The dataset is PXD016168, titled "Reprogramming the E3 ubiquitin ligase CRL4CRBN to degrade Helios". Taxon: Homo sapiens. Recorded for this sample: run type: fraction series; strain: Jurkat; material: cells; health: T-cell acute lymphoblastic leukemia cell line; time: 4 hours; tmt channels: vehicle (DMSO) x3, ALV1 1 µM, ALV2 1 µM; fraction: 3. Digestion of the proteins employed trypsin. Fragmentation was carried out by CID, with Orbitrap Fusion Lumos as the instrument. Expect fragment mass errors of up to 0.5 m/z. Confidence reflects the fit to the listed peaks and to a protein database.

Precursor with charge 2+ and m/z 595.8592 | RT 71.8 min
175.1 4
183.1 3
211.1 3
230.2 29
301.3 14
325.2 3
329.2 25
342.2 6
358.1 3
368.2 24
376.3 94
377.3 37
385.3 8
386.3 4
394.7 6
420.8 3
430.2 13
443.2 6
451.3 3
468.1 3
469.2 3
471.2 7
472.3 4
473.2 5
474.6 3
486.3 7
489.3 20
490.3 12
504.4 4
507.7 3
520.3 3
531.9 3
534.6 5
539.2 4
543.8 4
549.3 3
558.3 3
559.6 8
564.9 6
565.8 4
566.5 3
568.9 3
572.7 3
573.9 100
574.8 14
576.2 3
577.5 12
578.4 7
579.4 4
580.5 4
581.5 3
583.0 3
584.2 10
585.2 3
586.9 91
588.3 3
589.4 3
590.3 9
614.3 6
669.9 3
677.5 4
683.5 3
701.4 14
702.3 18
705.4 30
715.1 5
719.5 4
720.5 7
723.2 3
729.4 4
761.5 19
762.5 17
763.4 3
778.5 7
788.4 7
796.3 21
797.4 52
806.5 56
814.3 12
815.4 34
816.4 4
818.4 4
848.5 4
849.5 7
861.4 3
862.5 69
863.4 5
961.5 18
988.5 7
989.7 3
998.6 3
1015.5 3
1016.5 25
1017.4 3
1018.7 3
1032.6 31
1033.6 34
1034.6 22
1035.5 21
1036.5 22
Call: (+229.16)-VTFQTPLR
Chance of being right: 99%
Chemical formula: C52[13C]4H92N13[15N]O14; Calculated mass: 1189.7022 Da; Share of listed intensity explained: 32%; From protein: Transforming acidic coiled-coil-containing protein 3 (TACC3, Q9Y6A5); Taxon: Homo sapiens; Residues the ladder does not order: P6-L7
Fragment ions: prec-H2O^2 at 586.9; y7 at 862.5; b5 at 806.5; b4 at 705.4; b7 at 1016.5; b1 at 329.2; y3-NH3 at 368.2; y6 at 761.5; a1 at 301.3; b2 at 430.2; b3 at 577.5; y3 at 385.3; y4 at 486.3; b5-H2O at 788.4; y5 at 614.3; y7+i at 863.4; y1 at 175.1; b7+i at 1017.4; b7-H2O at 998.6